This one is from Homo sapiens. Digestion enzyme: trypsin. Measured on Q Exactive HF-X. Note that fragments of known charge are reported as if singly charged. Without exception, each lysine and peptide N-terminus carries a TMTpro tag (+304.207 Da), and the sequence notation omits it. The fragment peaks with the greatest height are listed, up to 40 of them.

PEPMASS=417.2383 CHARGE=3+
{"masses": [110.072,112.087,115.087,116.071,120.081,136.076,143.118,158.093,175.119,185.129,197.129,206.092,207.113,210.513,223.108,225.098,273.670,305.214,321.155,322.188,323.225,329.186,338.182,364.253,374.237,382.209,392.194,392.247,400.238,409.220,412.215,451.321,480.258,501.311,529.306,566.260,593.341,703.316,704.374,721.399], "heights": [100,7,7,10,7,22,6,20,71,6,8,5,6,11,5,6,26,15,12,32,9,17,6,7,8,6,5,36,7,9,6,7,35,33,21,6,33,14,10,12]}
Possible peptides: {"SHQLAAYR": 0.99}
PTMs: only the fixed ones; Calculated mass: 1248.6900 Da; Error: +2.5 ppm; Explained intensity: 71%; Backbone bonds with an ion: 7 of 7; Observed mass: 1248.693 Da
Marked peaks: 175.12 -> y1, 338.18 -> y2, 409.22 -> y3, 480.26 -> y4, 593.34 -> y5, 721.40 -> y6, 392.25 -> b1, 529.31 -> b2, 329.19 -> b3++, 158.09 -> y1-NH3, 321.16 -> y2-NH3, 392.19 -> y3-NH3, 704.37 -> y6-NH3, 364.25 -> a1, 501.31 -> a2, 185.13 -> internal-LA, 110.07 -> H immonium, 112.09 -> R-NH3 immonium, 136.08 -> Y immonium, 305.21 -> cleaved tag